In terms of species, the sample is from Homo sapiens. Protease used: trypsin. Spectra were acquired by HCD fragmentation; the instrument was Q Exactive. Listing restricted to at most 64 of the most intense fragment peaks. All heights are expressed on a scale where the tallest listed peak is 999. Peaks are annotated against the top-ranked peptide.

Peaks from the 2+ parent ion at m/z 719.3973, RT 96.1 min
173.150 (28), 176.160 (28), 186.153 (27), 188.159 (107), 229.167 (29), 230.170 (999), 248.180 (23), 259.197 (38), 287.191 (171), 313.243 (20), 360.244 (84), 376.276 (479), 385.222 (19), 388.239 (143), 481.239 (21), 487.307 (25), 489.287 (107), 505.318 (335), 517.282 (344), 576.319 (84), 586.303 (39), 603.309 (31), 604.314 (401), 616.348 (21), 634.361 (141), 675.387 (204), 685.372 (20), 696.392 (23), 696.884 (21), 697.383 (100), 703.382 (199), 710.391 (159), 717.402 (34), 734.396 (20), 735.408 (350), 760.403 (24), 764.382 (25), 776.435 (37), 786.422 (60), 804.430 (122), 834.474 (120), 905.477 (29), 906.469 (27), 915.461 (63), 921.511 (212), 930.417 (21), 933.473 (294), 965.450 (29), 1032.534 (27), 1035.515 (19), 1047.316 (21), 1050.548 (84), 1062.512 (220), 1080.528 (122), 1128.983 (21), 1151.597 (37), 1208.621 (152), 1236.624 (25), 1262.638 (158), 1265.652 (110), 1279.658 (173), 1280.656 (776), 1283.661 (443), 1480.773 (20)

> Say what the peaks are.
  376.276 y1
  505.318 y2
  634.361 y3
  735.408 y4
  834.474 y5
  921.511 y6
  1050.548 y7
  1151.597 y8
  287.191 b1
  388.239 b2
  517.282 b3
  604.314 b4
  703.382 b5
  804.430 b6
  933.473 b7
  1062.512 b8
  487.307 y2-H2O
  616.348 y3-H2O
  717.402 y4-H2O
  1032.534 y7-H2O
  586.303 b4-H2O
  685.372 b5-H2O
  786.422 b6-H2O
  915.461 b7-H2O
  259.197 a1
  360.244 a2
  489.287 a3
  576.319 a4
  675.387 a5
  776.435 a6
  905.477 a7
  710.391 parent-H2O++
  230.170 cleaved tag

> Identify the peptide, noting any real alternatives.
[+229.1629]-GTESVTEEK[+229.1629] [0.99]

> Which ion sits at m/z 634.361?
That peak, m/z 634.361, is y3: the last 3 residues (EEK), charge 1+.